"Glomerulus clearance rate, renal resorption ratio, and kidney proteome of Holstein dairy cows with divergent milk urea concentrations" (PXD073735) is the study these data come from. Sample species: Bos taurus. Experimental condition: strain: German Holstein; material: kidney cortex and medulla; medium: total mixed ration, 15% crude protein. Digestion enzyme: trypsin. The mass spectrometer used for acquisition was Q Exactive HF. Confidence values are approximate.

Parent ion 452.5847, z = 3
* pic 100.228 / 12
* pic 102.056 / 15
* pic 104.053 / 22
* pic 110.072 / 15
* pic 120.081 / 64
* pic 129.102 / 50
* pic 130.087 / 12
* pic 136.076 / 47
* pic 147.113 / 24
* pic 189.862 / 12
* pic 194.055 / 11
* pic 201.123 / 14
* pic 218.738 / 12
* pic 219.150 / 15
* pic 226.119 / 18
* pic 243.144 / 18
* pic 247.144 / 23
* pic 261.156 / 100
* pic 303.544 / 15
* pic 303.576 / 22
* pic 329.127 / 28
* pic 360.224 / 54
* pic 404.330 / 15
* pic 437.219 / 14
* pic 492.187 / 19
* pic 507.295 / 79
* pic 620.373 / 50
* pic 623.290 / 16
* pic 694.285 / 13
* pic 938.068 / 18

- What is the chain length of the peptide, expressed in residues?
  12 residues.

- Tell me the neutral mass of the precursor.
  It comes to 1354.732 Da, via (m/z − 1.00728) × 3.

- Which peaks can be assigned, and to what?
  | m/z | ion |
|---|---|
| 104.05 | imm(M) |
| 120.08 | imm(F) |
| 129.10 | y1-H2O |
| 130.09 | y1-NH3 |
| 136.08 | imm(Y) |
| 147.11 | y1 |
| 201.12 | internal IS |
| 219.15 | internal FV-CO |
| 243.14 | y2-H2O |
| 247.14 | internal FV |
| 261.16 | y2 |
| 360.22 | y3 |
| 507.30 | y4 |
| 620.37 | y5 |
| 623.29 | b6 |

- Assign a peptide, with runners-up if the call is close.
  1) MGYISALLFVNK - almost certain

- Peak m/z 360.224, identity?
  You are looking at y3 at m/z 360.224, which corresponds to the last 3 residues (VNK), charge 1+.

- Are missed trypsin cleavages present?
  Missed sites: 0.

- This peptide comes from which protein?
  Glutathione S-transferase LANCL1 (LANCL1, F1MVX2), residues 156 to 167.

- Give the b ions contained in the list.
  b6.